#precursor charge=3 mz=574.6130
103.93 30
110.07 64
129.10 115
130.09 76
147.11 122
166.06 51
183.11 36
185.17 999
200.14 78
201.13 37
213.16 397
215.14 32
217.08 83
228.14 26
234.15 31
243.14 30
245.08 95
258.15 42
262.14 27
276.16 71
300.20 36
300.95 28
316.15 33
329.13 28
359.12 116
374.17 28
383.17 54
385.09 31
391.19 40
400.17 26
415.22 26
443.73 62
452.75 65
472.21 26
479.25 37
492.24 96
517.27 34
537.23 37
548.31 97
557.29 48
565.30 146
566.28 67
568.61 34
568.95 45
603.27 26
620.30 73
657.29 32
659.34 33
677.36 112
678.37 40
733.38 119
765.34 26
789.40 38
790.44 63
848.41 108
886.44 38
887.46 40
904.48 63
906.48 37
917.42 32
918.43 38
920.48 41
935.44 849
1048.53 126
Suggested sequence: [Formyl]-HYAHIDAPGHADYVK 35%
Fragment matches:
147.11,y1
129.10,y1-H2O
130.09,y1-NH3
110.07,imm. H
443.73,y8^2
383.17,b6^2
166.06,b1
568.95,precursor-H2O^3 M+1
789.40,y7
886.44,y8
537.23,b4
479.25,y9^2
568.61,precursor-H2O^3
657.29,b12^2
374.17,b6-H2O^2
329.13,b2
400.17,b3
765.34,b6

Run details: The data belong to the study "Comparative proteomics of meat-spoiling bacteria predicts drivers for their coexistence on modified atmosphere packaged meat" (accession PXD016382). Sample details: material: bacterial cells; medium: meat simulation medium; time: exponential growth phase. The digest was prepared with trypsin. These are HCD spectra acquired on Q Exactive HF-X.